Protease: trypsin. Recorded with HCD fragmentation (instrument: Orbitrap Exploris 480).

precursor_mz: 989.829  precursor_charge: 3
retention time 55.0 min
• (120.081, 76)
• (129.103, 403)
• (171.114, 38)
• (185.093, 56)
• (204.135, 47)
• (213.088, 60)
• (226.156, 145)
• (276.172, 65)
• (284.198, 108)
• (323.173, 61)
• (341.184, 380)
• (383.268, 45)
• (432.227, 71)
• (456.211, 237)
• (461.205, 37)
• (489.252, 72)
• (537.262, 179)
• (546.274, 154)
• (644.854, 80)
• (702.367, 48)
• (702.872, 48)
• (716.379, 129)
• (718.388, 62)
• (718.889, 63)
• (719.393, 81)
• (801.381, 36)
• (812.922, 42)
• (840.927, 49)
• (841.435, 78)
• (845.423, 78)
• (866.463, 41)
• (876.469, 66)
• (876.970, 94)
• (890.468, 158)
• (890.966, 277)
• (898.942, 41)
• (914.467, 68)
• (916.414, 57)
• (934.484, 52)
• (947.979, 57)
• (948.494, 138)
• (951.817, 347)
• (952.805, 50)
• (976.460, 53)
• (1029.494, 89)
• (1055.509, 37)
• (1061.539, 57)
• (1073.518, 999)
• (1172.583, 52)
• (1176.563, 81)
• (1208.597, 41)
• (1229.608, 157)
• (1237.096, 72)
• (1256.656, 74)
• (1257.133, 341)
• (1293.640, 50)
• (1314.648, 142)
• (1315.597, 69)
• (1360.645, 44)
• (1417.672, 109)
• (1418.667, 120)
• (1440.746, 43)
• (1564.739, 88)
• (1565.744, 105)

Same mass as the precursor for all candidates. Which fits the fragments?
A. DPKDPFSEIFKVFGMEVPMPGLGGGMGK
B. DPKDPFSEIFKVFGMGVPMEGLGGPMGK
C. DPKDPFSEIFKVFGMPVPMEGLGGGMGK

The answer is B.

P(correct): 99%
What each peak is: y2 = 204.14; y4 = 432.23; y5 = 489.25; y6 = 546.27; y8 = 716.38; y9 = 845.42; y10 = 976.46; y11 = 1073.52; y11++ = 537.26; y12 = 1172.58; y13 = 1229.61; y14 = 1360.65; y15 = 1417.67; y16 = 1564.74; b2 = 213.09; b3 = 341.18; b4 = 456.21; b8 = 916.41; b9 = 1029.49; b10 = 1176.56; b12++ = 702.37; b17++ = 947.98; y1-H2O = 129.10; y11-H2O = 1055.51; b3-H2O = 323.17; a2 = 185.09; int(GL) = 171.11; int(PK) = 226.16; int(FK) = 276.17; int(PFSE) = 461.21; imm(F) = 120.08; b12++ M+1 = 702.87; y15 M+1 = 1418.67; y16 M+1 = 1565.74